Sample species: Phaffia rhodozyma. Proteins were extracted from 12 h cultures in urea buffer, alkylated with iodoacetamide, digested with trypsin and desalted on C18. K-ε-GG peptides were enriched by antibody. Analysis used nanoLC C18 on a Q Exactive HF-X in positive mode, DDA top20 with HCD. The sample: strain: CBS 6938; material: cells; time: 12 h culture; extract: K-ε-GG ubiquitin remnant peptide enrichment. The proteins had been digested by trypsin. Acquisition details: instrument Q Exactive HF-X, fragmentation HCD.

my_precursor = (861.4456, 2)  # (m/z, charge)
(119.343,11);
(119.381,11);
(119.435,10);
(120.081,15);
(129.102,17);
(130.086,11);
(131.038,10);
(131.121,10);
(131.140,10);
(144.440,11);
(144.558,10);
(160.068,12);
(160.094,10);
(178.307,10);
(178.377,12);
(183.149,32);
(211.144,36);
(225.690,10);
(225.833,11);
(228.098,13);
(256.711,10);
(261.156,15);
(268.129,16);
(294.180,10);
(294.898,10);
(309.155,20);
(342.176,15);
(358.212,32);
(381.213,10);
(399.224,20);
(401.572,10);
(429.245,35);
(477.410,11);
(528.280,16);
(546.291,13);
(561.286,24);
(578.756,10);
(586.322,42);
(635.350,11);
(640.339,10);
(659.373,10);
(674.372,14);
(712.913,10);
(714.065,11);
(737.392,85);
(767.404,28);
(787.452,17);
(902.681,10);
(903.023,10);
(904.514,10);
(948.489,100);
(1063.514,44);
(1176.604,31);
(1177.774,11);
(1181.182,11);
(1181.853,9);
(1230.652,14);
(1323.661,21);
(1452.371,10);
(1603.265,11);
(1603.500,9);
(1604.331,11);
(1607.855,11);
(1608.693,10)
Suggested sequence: TSPLFIDPNPPNPANK
ID confidence: 99%
Mods: none
Formula: C78H120N20O24
Error: -1.0 ppm
Intensity explained: 59%
Protein match: tRNA pseudouridine(55) synthase (A0A0F7SJ69)
Neutral mass: 1720.877 Da
Fragment assignments: {"120.081": "imm F", "129.102": "y1-H2O", "130.086": "y1-NH3", "183.149": "int PL-CO", "211.144": "int PL", "261.156": "y2", "268.129": "b3-H2O", "309.155": "int PNP", "358.212": "int PLF", "381.213": "b4-H2O", "399.224": "b4", "429.245": "y4", "528.280": "b5-H2O", "546.291": "b5", "586.322": "int PLFID", "640.339": "y6", "659.373": "b6", "737.392": "y7", "767.404": "y14 2+", "948.489": "y9", "1063.514": "y10", "1176.604": "y11", "1323.661": "y12"}